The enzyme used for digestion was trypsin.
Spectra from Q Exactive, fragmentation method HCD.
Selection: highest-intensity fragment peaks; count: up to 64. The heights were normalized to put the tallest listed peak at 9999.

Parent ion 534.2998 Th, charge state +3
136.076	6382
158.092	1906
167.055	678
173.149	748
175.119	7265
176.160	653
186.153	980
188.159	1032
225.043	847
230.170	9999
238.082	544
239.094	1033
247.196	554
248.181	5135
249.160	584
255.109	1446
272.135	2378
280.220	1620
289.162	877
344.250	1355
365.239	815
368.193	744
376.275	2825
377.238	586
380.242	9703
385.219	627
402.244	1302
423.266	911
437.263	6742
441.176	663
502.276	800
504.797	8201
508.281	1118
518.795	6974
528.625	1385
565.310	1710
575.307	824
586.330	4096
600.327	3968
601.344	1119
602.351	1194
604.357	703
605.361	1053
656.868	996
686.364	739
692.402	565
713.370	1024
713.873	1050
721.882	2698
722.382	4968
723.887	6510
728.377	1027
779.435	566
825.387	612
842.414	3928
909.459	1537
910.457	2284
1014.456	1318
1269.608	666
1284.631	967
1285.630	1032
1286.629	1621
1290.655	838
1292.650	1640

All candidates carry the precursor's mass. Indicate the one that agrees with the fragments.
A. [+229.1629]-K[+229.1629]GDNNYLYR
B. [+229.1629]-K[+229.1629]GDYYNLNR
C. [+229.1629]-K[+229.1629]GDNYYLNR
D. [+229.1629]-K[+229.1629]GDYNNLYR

The answer is C.

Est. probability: 99%
Ion assignments:
| m/z | ion |
|---|---|
| 230.170 | intact tag |
| 380.242 | b3(2+) |
| 175.119 | y1 |
| 518.795 | b5(2+) |
| 437.263 | b4(2+) |
| 136.076 | Y immonium |
| 600.327 | b6(2+) |
| 842.414 | y6 |
| 272.135 | y2-NH3 |
| 158.092 | y1-NH3 |
| 565.310 | y4 |
| 528.625 | precursor-NH3(3+) |
| 1014.456 | y8 |
| 402.244 | y3 |
| 728.377 | y5 |
| 656.868 | b7(2+) |
| 289.162 | y2 |
| 441.176 | int. NYY |
| 385.219 | y3-NH3 |
| 825.387 | y6-NH3 |